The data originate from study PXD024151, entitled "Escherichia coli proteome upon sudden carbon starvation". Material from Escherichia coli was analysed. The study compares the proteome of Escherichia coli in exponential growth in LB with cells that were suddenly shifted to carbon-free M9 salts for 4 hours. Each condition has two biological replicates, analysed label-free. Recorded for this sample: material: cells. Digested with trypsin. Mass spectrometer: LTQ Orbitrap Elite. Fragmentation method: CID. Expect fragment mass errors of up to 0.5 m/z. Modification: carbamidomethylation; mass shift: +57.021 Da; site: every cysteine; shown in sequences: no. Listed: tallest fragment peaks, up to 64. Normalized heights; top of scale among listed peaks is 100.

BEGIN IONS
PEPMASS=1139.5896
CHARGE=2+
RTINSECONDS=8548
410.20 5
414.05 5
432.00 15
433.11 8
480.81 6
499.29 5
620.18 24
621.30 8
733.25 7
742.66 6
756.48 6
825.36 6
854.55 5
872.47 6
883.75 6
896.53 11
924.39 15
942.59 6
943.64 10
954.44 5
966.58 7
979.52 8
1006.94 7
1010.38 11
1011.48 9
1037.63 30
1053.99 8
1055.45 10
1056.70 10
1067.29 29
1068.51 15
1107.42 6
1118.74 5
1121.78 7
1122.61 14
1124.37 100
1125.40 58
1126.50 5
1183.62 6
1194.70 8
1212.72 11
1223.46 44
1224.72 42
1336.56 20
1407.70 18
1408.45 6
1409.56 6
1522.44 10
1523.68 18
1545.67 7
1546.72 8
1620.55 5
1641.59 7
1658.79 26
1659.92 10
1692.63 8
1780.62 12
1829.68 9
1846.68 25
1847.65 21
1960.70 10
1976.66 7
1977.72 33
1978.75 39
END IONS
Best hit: ASLAGVSGLDALVGGNYIGMMPGK
Estimated probability: 99%
Modified residues: none
Chemical formula: C99H164N26O31S2
Mass error: +6.5 ppm
Bonds covered: 14 of 23
Protein: Lipophilic envelope-spanning tunnel protein B (letB, P76272)
Order not fixed by the main ion series: A1-V6, G8-L9, G19-M20, P22-K24
Fragment ions:
y4-18 414.05
y4 432.00
b6 499.29
y6 620.18
y6 isotope 621.30
y7 733.25
b9 756.48
y8 896.53
b11-18 924.39
b11 942.59
y9 1010.38
y9 isotope 1011.48
b12-18 1037.63
b12 1055.45
y10 1067.29
y11-17 1107.42
y11 1124.37
y11 isotope 1125.40
a14 1183.62
y12 1223.46
y13 1336.56
y14 1407.70
y15 1522.44
b17 1545.67
b17 isotope 1546.72
b18-17 1641.59
b18 1658.79
b18 isotope 1659.92
y17 1692.63
b20-17 1829.68
b20 1846.68
b20 isotope 1847.65
b21-17 1960.70
b21 1977.72
b21 isotope 1978.75